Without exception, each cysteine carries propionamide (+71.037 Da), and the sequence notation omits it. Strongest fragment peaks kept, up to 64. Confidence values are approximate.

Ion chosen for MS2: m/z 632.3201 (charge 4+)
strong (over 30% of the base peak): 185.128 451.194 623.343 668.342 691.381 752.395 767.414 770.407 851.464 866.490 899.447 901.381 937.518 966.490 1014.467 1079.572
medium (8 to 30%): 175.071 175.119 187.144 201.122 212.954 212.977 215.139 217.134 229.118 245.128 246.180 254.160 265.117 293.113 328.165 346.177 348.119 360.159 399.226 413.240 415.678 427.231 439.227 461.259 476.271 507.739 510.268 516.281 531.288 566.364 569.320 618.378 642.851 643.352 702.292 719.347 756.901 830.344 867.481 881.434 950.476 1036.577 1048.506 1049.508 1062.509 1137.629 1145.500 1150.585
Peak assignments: 175.119 [y1+ +R], 531.288 [y4+ +EVQ], 668.342 [y5+ +H], 767.414 [y6+ +V], 866.490 [y7+ +V], 937.518 [y8+ +A], 1036.577 [y9+ +V], 1137.629 [y10+ +T], 569.320 [y10++], 642.851 [y11++ +F], 691.381 [y12++ +P], 461.259 [y12+++], 756.901 [y13++ +M], 254.160 [b2+ +RP], 702.292 [b6+], 830.344 [b7+ +Q], 415.678 [b7++], 901.381 [b8+ +A], 451.194 [b8++], 1014.467 [b9+ +L], 507.739 [b9++], 1145.500 [b10+ +M], 201.122 [int. TV], 217.134 [int. PF-CO], 229.118 [int. EV], 245.128 [int. PF], 328.165 [int. PFT-H2O], 346.177 [int. PFT], 516.281 [int. PFTVA], 643.352 [y11++ 13C]
Rank 1: RPEM[Oxidation]GDQALMPFTVAVVHEVQR
Reliability: secure, 99%
Calculated monoisotopic mass: 2525.2519 Da; Precursor error: -0.2 ppm; Backbone bonds with an ion: 15 of 21; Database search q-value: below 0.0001; Precursor neutral mass: 2525.251 Da; Stretches of unproven order: R1-P2, E3-D6, E19-Q21
Probably mixed in: LALDVEIATYR, charge 2, m/z 632.35; its peaks: 185.128 [b2+], 413.240 [b4+], 439.227 [y3+], 510.268 [y4+], 752.395 [y6+], 851.464 [y7+], 966.490 [y8+], 1079.572 [y9+]

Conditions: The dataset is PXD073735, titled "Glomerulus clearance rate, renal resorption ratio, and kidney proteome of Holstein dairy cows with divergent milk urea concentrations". The material is from Bos taurus. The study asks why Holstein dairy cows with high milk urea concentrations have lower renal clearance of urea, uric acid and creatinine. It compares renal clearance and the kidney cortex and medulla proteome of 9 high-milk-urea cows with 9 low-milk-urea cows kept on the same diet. Sample details: strain: German Holstein; material: kidney cortex and medulla; medium: total mixed ration, 15% crude protein. Digested with trypsin. What were the spectra measured on? Q Exactive HF.